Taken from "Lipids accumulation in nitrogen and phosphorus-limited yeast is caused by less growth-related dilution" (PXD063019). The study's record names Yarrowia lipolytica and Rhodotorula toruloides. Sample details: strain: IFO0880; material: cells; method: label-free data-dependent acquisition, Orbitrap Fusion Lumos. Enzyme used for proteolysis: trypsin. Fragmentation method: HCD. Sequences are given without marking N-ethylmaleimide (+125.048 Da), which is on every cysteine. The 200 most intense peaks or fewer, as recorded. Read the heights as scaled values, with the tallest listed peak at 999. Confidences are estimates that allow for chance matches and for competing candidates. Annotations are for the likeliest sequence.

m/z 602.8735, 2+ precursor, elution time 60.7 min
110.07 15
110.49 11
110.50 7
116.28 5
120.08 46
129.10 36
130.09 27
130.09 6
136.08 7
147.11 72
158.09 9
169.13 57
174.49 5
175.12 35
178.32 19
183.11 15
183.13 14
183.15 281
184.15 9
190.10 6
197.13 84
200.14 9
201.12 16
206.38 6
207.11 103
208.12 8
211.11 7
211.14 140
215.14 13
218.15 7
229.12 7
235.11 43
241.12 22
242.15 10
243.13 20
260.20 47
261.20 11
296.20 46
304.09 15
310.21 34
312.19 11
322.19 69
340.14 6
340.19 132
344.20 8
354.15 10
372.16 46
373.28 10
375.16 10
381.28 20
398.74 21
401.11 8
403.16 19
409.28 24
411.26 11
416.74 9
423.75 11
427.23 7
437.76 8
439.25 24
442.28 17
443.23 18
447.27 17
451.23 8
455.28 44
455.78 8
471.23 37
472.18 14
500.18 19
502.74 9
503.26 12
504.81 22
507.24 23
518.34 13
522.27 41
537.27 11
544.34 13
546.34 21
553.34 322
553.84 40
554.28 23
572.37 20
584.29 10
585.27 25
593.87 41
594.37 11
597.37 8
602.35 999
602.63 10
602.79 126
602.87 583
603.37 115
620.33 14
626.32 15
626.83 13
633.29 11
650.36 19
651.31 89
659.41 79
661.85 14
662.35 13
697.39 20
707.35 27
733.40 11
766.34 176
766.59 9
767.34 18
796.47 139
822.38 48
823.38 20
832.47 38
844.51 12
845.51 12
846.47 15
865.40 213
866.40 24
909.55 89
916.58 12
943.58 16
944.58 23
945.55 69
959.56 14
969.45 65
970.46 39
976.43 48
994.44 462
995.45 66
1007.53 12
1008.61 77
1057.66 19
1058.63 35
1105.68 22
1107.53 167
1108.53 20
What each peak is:
mz,ion
602.87,parent^2
553.34,y11^2
796.47,y8
909.55,y9
197.13,b2
659.41,y7
1008.61,y10
147.11,y1
945.55,b10
169.13,a2
260.20,y2
296.20,b3
455.28,y9^2
593.87,parent-H2O^2
553.84,y11^2 isotope
832.47,b9
129.10,y1-H2O
1058.63,b11
310.21,int(PVL)
130.09,y1-NH3
409.28,b4
1105.68,y11
504.81,y10^2
546.34,b5
398.74,y8^2
572.37,y6
381.28,a4
447.27,int(PVLH)
110.07,Imm-H
544.34,y11-H2O^2
518.34,a5
261.20,y2 isotope
594.37,parent-H2O^2 isotope
373.28,y3
416.74,b9^2
Best hit: VPVLHSGAALLK
How sure: 0.99
Elemental formula: C56H97N15O14
Matched intensity: 33%
Bonds covered: 9 of 11
Measured neutral mass: 1203.732 Da
Cleavage: one end was not made by the enzyme